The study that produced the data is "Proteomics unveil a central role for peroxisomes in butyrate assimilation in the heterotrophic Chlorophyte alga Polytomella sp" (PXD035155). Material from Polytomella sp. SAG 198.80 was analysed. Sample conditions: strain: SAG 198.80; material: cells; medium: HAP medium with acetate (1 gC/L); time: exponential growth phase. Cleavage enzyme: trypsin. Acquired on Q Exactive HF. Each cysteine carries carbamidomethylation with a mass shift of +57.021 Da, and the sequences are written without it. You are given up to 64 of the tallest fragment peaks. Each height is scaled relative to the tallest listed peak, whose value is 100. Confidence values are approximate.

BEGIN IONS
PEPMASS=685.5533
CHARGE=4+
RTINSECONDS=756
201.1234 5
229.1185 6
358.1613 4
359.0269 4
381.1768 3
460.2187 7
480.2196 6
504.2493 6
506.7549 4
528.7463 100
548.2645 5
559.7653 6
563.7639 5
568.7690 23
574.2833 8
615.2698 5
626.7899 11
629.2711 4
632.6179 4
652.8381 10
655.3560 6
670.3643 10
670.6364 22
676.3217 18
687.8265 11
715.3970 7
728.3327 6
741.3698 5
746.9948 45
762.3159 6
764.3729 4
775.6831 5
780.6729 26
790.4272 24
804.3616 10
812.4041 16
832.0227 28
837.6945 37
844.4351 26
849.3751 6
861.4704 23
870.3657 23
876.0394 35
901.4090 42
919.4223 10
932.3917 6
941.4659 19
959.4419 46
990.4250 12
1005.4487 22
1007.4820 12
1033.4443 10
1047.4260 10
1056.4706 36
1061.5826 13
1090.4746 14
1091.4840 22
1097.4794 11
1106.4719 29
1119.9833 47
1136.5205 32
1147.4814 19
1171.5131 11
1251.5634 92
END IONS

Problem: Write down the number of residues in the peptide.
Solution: The peptide is 24 residues long.

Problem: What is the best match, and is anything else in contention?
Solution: IDGNTGGDDRDQMIDEYNRPNSEK [near certain]

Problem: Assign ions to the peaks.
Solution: 201.1234 a2 | 229.1185 b2 | 358.1613 int IDE | 504.2493 y8^2 | 559.7653 y9-H2O^2 | 568.7690 y9^2 | 574.2833 y5 | 615.2698 b7 | 670.6364 y16^3 | 746.9948 y19^3 | 780.6729 y20^3 | 837.6945 y22^3 | 844.4351 y7 | 876.0394 y23^3 | 1005.4487 y16^2 | 1007.4820 y8 | 1091.4840 y18^2 | 1119.9833 y19^2 | 1136.5205 y9 | 1251.5634 y10

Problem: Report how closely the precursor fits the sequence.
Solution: From the calculated m/z, 685.5532, an error of +0.1 ppm follows.